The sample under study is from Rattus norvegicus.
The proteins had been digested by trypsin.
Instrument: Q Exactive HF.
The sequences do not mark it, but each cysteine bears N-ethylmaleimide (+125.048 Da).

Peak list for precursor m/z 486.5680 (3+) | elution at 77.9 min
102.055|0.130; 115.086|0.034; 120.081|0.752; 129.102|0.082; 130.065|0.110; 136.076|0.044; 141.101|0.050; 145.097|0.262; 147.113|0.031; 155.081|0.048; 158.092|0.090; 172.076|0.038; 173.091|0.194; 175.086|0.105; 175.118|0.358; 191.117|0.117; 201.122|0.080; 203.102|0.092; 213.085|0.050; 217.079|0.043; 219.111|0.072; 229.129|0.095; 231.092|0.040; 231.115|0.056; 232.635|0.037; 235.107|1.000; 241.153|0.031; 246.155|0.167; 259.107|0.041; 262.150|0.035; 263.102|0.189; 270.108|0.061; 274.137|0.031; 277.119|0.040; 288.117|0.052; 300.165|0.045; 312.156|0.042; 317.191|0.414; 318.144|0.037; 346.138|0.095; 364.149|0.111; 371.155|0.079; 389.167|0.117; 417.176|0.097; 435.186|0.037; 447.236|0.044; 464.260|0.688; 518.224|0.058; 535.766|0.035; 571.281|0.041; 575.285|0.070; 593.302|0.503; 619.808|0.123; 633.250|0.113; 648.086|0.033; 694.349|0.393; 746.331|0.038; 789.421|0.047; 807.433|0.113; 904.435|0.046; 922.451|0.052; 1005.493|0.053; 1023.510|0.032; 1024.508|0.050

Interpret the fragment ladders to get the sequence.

The 3+ precursor ion, m/z 486.5680, has neutral mass 1456.682 Da.

Reading the y ions from the C-terminus, with water plus a proton (19.018) as the start:
y1 175.118: +156.100 = R
y2 246.155: +71.037 = A
y3 317.191: +71.036 = A
y4 464.260: +147.069 = F
y5 593.302: +129.042 = E
y6 694.349: +101.047 = T
y7 807.433: +113.084 = L/I
y8 922.451: +115.018 = D
y9 1023.510: +101.059 = T
From: last y ion; to: whole peptide (MH+); difference: 434.18 = an open gap

b ions: N-terminus first, starting mass one proton (1.007):
b2 263.102: +262.095 = maybe D + F, or M + M; order not shown
b3 364.149: +101.047 = T
b4 435.186: +71.037 = A

What the steps support is <262.095>TATDLTEFAAR; they leave the rest open. L = Leu or Ile.

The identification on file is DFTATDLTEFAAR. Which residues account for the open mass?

DF weighs 262.095, for the gap of 262.095.
Whole peptide: calculated 1456.683 Da, measured 1456.682.

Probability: 99%
Annotation:
immonium E 102.055
immonium F 120.081
internal-TA-CO 145.097
internal-TA-H2O 155.081
y1-NH3 158.092
internal-TA 173.091
y1 175.118
internal-FA-CO 191.117
internal-TD 217.079
internal-FA 219.111
y2-NH3 229.129
y4++ 232.635
a2 235.107
y2 246.155
internal-EF-H2O 259.107
b2 263.102
internal-ATD-H2O 270.108
internal-TAT 274.137
internal-EF 277.119
internal-ATD 288.117
y3-NH3 300.165
y3 317.191
b3-H2O 346.138
b3 364.149
internal-TATD 389.167
b4-H2O 417.176
b4 435.186
y4-NH3 447.236
y4 464.260
b5-H2O 518.224
y5 593.302
b6-H2O 633.250
y6 694.349
b7-H2O 746.331
y7-H2O 789.421
y7 807.433
y8 922.451
y9-H2O 1005.493
y9 1023.510